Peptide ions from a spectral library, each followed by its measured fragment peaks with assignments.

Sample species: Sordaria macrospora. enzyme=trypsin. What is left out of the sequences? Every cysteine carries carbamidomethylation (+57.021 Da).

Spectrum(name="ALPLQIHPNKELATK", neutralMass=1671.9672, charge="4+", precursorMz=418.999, msms=[(120.081, 258), (129.102, 313, "y1-H2O+"), (130.086, 123, "y1-NH3+"), (147.113, 215, "y1+"), (149.023, 83), (157.133, 999, "a2+"), (183.149, 427, "int LP-CO"), (185.128, 254, "b2+"), (211.144, 129, "int LP"), (242.149, 168, "int LQ"), (244.166, 90), (248.160, 174, "y2+"), (251.150, 73, "int IH"), (281.178, 72), (319.197, 114, "y3+"), (339.202, 292, "int PLQ"), (379.207, 79, "int QIH"), (432.283, 82, "y4+"), (452.288, 98, "int LPLQ"), (465.320, 244), (492.292, 72, "int LQIH"), (504.284, 72), (519.291, 101, "y9++"), (561.342, 123), (577.275, 294), (589.346, 113, "int PLQIH"), (630.859, 115, "y11-H2O++"), (653.363, 75, "int PNKELA"), (689.416, 74, "y6+"), (738.386, 70), (754.403, 62), (803.463, 108, "y7+"), (900.514, 903, "y8+"), (1019.556, 85, "y9-H2O+"), (1037.573, 72, "y9+"), (1150.660, 106, "y10+"), (1261.691, 271, "y11-NH3+"), (1278.710, 148, "y11+"), (1391.798, 456, "y12+"), (1488.851, 660, "y13+")])
Conf.: 99%

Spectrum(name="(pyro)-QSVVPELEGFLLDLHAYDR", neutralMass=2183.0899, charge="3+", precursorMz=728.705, msms=[(175.119, 295, "y1+"), (199.108, 448, "int PE-CO"), (215.139, 60, "int EL-CO"), (227.102, 999, "int PE"), (243.134, 51, "int EL"), (252.134, 168), (270.144, 54, "a3+"), (280.129, 179, "b3-H2O+"), (298.141, 280, "b3+"), (301.804, 513), (340.188, 414, "int PEL"), (369.212, 391, "a4+"), (397.208, 79, "b4+"), (453.207, 52, "y3+"), (469.229, 245, "int PELE"), (524.244, 418, "y4+"), (645.317, 89), (661.302, 416, "y5+"), (673.318, 74, "int PELEGF"), (758.404, 58), (774.394, 469, "y6+"), (775.387, 229), (781.905, 76), (787.401, 72), (889.417, 644, "y7+"), (894.954, 177), (1002.498, 921, "y8+"), (1015.518, 48), (1115.573, 380, "y9+"), (1262.633, 84, "y10+"), (1263.645, 200), (1319.652, 329, "y11+"), (1320.679, 680), (1431.707, 60, "y12-NH3+"), (1448.708, 156, "y12+"), (1449.724, 320), (1561.800, 83, "y13+"), (1562.778, 226), (1617.071, 72), (1742.776, 59)])
Conf.: 99%

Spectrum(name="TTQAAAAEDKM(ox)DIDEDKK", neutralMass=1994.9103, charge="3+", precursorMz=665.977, msms=[(147.113, 352, "y1+"), (157.097, 193), (159.077, 114), (175.107, 738, "a2+"), (185.092, 373, "b2-H2O+"), (200.103, 181, "int QA"), (203.103, 658, "b2+"), (226.119, 241), (244.128, 217, "int DK"), (253.094, 129), (271.141, 141, "int QAA"), (275.208, 743, "y2+"), (301.838, 274), (313.151, 280, "b3-H2O+"), (390.233, 113, "y3+"), (411.661, 149), (519.274, 184, "y4+"), (522.714, 148), (564.233, 432), (592.942, 338), (634.316, 481, "y5+"), (648.261, 297), (657.278, 108), (726.830, 155, "y12++"), (727.326, 504, "b8-NH3+"), (762.844, 450), (797.861, 365, "y14++"), (798.374, 686), (822.331, 126), (833.378, 433, "y15++"), (833.888, 999), (856.906, 177), (857.398, 343), (889.400, 183), (897.917, 388), (948.414, 106), (1009.446, 221, "y8+"), (1392.546, 110), (1601.761, 304, "y15-CH4SO+"), (1776.789, 853, "y16-NH3+")])
Conf.: 99%

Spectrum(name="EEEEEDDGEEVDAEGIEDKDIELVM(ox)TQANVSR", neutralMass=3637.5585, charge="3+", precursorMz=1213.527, msms=[(259.093, 880, "b2+"), (262.152, 251, "y2+"), (352.114, 251), (370.124, 635, "b3-H2O+"), (388.135, 400, "b3+"), (475.262, 199, "y4+"), (499.166, 304, "b4-H2O+"), (517.177, 154, "b4+"), (546.168, 159), (546.301, 397, "y5+"), (628.207, 145, "b5-H2O+"), (674.358, 308, "y6+"), (775.405, 685, "y7+"), (858.438, 635, "y8-CH4SO+"), (922.440, 999, "y8+"), (957.511, 390, "y9-CH4SO+"), (1021.511, 569, "y9+"), (1070.595, 221, "y10-CH4SO+"), (1118.060, 197), (1134.597, 510, "y10+"), (1199.637, 204, "y11-CH4SO+"), (1200.656, 170), (1263.633, 511, "y11+"), (1376.712, 249, "y12+"), (1427.729, 146), (1491.736, 229, "y13+"), (1497.675, 174), (1498.157, 332), (1970.004, 152), (2034.022, 467, "y18+"), (2285.117, 274, "y21-CH4SO+"), (2349.115, 776, "y21+"), (2384.167, 205), (2448.199, 500, "y22+"), (2513.204, 175), (2577.238, 424, "y23+"), (2763.298, 691, "y25+"), (2815.285, 189), (2976.303, 149, "y27-NH3+"), (3123.378, 415)])
Conf.: 99%

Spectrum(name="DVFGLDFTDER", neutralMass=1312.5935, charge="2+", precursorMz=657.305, msms=[(120.075, 466), (126.458, 17), (127.086, 18), (142.086, 23), (143.118, 29), (169.097, 16), (175.119, 102, "y1+"), (177.102, 36, "int FG-CO"), (187.108, 906, "a2+"), (196.326, 52), (205.097, 181, "int FG"), (215.102, 359, "b2+"), (219.150, 12), (273.160, 13), (283.165, 27), (286.141, 18, "int GLD"), (304.161, 521, "y2+"), (317.149, 24), (318.181, 42, "int FGL"), (320.124, 21), (332.160, 93), (338.021, 12), (344.158, 19, "b3-H2O+"), (362.170, 27, "b3+"), (419.191, 236, "b4+"), (433.207, 142, "int FGLD"), (503.208, 14, "y4-NH3+"), (504.277, 19), (520.237, 145, "y4+"), (667.186, 12), (667.305, 584, "y5+"), (764.314, 17, "y6-H2O+"), (765.303, 17, "y6-NH3+"), (782.331, 999, "y6+"), (877.395, 18), (895.412, 364, "b8+"), (934.413, 21), (952.438, 994, "y8+"), (953.425, 26), (1099.509, 595, "y9+")])
Conf.: 99%

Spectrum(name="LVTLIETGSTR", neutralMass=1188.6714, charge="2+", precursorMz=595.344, msms=[(86.097, 449, "immonium L/I"), (129.102, 17), (136.076, 14), (175.119, 44, "y1+"), (185.165, 685, "a2+"), (187.144, 247, "int TL-CO"), (197.128, 18, "int TL-H2O"), (197.425, 43), (199.181, 20, "int LI-CO"), (201.124, 35, "int VT"), (213.160, 389, "b2+"), (215.139, 236, "int TL"), (227.175, 15, "int LI"), (243.135, 47, "int IE"), (270.182, 21), (296.196, 253, "b3-H2O+"), (301.833, 21), (314.207, 259, "b3+"), (328.223, 65, "int TLI"), (363.198, 16, "y3+"), (373.197, 34, "y7-H2O++"), (381.286, 74), (382.196, 13), (399.294, 42, "a4+"), (409.280, 134, "b4-H2O+"), (420.219, 160, "y4+"), (427.292, 82, "b4+"), (441.302, 30), (457.265, 14, "int TLIE"), (521.268, 397, "y5+"), (522.365, 13, "b5-H2O+"), (632.296, 62, "y6-H2O+"), (650.310, 750, "y6+"), (745.384, 28, "y7-H2O+"), (763.395, 835, "y7+"), (876.482, 319, "y8+"), (933.488, 22), (959.521, 24, "y9-H2O+"), (977.527, 999, "y9+"), (1076.582, 20)])
Conf.: 99%